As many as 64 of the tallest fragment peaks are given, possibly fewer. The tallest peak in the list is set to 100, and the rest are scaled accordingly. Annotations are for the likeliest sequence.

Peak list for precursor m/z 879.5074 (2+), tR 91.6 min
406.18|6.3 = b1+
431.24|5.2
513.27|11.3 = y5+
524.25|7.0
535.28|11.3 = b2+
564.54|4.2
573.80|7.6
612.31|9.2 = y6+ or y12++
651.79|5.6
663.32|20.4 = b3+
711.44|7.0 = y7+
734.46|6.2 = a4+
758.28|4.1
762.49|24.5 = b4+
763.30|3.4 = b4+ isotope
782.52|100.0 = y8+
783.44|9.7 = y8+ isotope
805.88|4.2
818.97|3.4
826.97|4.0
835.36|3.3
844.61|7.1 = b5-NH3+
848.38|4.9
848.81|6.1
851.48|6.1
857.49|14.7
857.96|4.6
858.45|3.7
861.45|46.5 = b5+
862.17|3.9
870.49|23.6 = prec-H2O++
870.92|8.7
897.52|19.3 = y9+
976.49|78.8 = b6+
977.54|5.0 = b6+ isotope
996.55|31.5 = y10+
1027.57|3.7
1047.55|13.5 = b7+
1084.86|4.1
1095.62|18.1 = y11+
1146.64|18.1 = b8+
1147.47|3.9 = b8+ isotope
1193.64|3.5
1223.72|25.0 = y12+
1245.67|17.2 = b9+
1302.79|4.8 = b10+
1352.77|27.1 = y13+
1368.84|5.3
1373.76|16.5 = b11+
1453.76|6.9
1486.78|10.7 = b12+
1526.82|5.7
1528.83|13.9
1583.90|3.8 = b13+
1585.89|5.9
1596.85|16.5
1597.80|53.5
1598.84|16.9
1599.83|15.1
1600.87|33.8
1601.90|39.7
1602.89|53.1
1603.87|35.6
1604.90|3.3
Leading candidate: (+304.21)-TEQVVDAVVGALPR [confident, 99%]
Mods: a TMTpro tag on the N-terminus
Molecular formula: C71[13C]7H133N19[15N]2O24
Calculated monoisotopic mass: 1757.0008 Da
Matched intensity: 58%
Bonds covered: 13 of 13
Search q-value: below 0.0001
Order taken from the database: none

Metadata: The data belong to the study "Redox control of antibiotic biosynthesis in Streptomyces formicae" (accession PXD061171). Sample: Streptomyces formicae. The sample: material: whole-cell biomass; medium: SFM agar; time: 5 days growth. Digestion was done with trypsin. For these measurements the instrument was Orbitrap Eclipse and fragmentation was done by CID. MS2 resolution: low (0.5 m/z tolerance).